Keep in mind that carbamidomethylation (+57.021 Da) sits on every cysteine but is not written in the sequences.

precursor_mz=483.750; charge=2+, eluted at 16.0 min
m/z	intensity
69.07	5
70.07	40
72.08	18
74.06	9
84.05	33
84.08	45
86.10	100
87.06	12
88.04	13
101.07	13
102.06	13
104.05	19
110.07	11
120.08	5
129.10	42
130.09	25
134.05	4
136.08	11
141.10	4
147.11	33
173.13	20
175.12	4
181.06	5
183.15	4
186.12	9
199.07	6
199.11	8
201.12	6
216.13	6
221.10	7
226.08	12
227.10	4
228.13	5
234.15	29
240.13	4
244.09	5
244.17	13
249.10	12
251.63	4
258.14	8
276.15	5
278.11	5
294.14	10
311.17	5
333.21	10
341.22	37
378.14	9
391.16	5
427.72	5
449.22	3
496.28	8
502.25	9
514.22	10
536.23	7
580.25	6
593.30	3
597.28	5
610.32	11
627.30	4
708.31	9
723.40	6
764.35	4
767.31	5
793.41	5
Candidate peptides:
#1 ENINYVSK, probability 0.99
Formula: C42H67N11O15
Matched intensity: 52%
Precursor neutral mass: 965.485 Da
Explained peaks: y1 147.11; y2 234.15; y3 333.21; y4 496.28; y5 610.32; y6 723.40; b2 244.09; y1-H2O 129.10; y1-NH3 130.09; y2-H2O 216.13; y5-NH3 593.30; b2-H2O 226.08; a1 102.06; Imm-V 72.08; Imm-E-H2O 84.05; Imm-K-NH3 84.08; Imm-L/I 86.10; Imm-N 87.06; Imm-Y 136.08

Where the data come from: The runs appear to be proteomic (1 µg total) injections of what may be sand samples, possibly extracted with acetic acid. They fall into two groups (e1 and e2) with three runs each. The protease here was trypsin. Tandem mass spectra were obtained by HCD.